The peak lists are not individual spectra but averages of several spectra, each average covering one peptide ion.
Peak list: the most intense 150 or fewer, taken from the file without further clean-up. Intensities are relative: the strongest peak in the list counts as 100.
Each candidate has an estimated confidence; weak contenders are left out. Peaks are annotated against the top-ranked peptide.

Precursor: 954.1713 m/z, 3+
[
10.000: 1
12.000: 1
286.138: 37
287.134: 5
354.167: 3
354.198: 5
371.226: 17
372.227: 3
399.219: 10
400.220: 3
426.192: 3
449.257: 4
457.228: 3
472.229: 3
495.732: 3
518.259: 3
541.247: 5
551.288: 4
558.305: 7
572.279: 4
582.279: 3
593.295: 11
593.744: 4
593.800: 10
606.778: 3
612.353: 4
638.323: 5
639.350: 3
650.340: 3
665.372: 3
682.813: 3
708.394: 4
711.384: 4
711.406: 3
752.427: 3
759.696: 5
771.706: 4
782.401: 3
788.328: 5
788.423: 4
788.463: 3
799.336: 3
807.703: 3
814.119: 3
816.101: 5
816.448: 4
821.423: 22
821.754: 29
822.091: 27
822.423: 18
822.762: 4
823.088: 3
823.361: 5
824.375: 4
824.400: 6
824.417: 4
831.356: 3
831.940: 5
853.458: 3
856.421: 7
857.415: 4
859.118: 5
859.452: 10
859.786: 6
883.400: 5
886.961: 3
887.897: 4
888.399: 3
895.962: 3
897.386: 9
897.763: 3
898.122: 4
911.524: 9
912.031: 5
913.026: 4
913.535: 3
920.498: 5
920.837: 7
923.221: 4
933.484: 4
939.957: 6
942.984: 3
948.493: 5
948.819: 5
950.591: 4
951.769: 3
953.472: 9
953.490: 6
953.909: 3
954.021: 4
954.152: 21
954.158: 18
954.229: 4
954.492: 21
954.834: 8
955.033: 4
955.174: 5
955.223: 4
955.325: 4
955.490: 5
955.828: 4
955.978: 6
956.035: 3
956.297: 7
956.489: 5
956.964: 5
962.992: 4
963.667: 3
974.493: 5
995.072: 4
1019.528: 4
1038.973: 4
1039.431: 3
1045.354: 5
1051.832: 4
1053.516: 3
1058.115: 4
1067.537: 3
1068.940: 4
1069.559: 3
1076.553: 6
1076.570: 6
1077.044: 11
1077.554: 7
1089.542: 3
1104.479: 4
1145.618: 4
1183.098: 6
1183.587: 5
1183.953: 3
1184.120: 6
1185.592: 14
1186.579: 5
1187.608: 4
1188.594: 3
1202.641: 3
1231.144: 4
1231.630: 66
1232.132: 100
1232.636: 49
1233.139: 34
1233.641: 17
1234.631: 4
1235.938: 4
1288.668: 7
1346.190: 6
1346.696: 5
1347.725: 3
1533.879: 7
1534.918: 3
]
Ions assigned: 558.305 = y4, 974.493 = y8, 1185.592 = y10, 593.295 = y10++, 856.421 = y14++, 1076.570 = y18++, 1183.098 = y20++, 1231.630 = y21++, 859.118 = y22+++, 286.138 = b3, 399.219 = b4, 824.417 = b8, 886.961 = b16++, 782.401 = y6-H2O, 1067.537 = y18-H2O++, 1019.528 = b10-NH3, 708.394 = b13-H2O++, 371.226 = a4, 948.493 = p-NH3+++, 954.158 = p+++, 426.192 = internal PNVD, 372.227 = a4 M+1, 400.220 = b4 M+1, 593.800 = y10++ M+1, 859.452 = y22+++ M+1, 859.786 = y22+++ M+2, 948.819 = p-NH3+++ M+1, 954.492 = p+++ M+1, 954.834 = p+++ M+2, 955.174 = p+++ M+3, 1183.587 = y20++ M+1, 1186.579 = y10 M+1, 1232.132 = y21++ M+1, 1232.636 = y21++ M+2, 1233.139 = y21++ M+3
Top hit: GLDIPNVDLVIHFELPNSSEIFVHR
ID confidence: 90%
PTMs: none
Elemental formula: C131H202N34O38
Calculated mass: 2859.4919 Da
Explained intensity: 46%
Bonds covered: 10 of 24

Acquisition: Species sampled: Zea mays. Fragmentation was carried out by CID.